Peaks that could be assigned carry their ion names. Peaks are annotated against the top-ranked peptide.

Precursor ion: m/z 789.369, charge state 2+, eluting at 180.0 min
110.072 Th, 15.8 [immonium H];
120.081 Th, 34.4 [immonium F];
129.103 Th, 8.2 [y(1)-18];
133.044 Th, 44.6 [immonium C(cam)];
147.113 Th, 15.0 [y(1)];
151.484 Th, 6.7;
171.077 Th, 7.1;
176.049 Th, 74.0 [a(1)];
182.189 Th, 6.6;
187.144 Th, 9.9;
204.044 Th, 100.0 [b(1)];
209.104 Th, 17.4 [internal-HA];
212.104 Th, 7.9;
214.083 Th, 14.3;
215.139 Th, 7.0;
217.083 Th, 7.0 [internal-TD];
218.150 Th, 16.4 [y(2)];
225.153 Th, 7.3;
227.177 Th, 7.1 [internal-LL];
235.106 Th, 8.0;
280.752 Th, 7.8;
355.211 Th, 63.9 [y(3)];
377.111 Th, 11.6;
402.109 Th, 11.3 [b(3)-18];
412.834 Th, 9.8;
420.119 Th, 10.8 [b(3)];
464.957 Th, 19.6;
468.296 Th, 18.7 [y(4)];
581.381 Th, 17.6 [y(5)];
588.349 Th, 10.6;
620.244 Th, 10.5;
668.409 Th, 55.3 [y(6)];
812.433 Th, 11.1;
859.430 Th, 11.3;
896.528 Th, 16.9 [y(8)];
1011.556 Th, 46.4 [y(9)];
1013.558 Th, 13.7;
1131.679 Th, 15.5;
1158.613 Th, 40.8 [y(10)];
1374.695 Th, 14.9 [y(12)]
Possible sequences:
#1 [+43.0058]-C[+57.0215]TDFDDISLLHAK, probability 99%
Mods: carbamylation on the N-terminus and carbamidomethylation on C1
Elemental formula: C67H104N18O24S
Monoisotopic mass: 1576.7192 Da
Intensity explained: 76%
Bonds covered: 10 of 12
Protein match: DNA mismatch repair protein Msh3 (MSH3, P20585)
Position in protein: 166-178
Species: Homo sapiens
Residues whose order the peaks leave open: T2-D3, D6-I7

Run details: Sample source (organism): Homo sapiens. Digestion of the proteins employed trypsin. Fragmentation was carried out by HCD.